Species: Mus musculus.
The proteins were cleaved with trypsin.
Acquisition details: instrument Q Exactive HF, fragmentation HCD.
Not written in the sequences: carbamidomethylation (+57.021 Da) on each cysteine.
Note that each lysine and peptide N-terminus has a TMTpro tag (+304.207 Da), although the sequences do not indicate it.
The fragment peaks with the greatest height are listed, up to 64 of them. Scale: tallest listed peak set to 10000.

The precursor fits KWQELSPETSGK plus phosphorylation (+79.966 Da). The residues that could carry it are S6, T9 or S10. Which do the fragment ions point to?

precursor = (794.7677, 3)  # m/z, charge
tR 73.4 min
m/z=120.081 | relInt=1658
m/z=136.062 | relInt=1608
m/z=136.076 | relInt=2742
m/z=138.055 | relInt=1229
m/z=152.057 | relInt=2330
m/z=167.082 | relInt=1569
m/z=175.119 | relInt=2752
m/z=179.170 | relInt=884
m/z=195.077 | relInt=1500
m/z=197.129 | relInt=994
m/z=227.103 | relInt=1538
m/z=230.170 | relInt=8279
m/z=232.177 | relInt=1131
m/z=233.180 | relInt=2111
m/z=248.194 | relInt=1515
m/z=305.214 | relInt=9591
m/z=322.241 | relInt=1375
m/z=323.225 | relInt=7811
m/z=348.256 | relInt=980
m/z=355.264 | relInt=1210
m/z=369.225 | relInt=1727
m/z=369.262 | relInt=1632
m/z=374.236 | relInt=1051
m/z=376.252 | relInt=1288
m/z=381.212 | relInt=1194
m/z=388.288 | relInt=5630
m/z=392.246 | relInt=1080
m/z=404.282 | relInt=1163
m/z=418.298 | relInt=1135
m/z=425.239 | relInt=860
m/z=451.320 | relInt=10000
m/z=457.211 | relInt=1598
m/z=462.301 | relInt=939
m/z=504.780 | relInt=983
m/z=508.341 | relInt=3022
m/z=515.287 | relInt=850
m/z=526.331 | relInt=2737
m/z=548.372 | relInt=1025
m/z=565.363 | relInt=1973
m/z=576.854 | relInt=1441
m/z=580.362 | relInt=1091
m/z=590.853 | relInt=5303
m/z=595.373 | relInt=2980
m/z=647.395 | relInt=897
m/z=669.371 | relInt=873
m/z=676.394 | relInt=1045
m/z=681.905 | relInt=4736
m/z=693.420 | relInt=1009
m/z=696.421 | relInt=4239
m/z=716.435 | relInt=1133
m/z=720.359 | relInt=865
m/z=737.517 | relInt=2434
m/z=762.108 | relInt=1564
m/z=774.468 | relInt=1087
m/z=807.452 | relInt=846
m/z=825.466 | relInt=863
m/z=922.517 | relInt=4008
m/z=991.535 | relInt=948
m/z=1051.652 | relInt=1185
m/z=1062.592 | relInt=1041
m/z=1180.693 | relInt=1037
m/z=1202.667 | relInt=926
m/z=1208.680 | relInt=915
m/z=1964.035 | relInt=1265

There is a fit between y4 at 696.421, y5 at 825.466 and y6 at 922.517 and S6, and none between y4 at 696.421, y5 at 825.466 and y6 at 922.517 and T9. Placement on S6 fits y3 at 595.373, y4 at 696.421 and y6 at 922.517; placement on S10 does not. The location is S6: KWQELS[+79.9663]PETSGK.

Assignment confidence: confident
Identified fragments:
- 305.214: whole tag
- 369.262: b1++
- 451.320: y1
- 462.301: b2++
- 508.341: y2
- 526.331: b3++
- 590.853: b4++
- 595.373: y3
- 647.395: b5++
- 681.905: b6-H3PO4++
- 696.421: y4
- 737.517: b1
- 762.108: p-H3PO4+++
- 807.452: y5-H2O
- 825.466: y5
- 922.517: y6
- 991.535: y7-H3PO4
- 1051.652: b3
- 1180.693: b4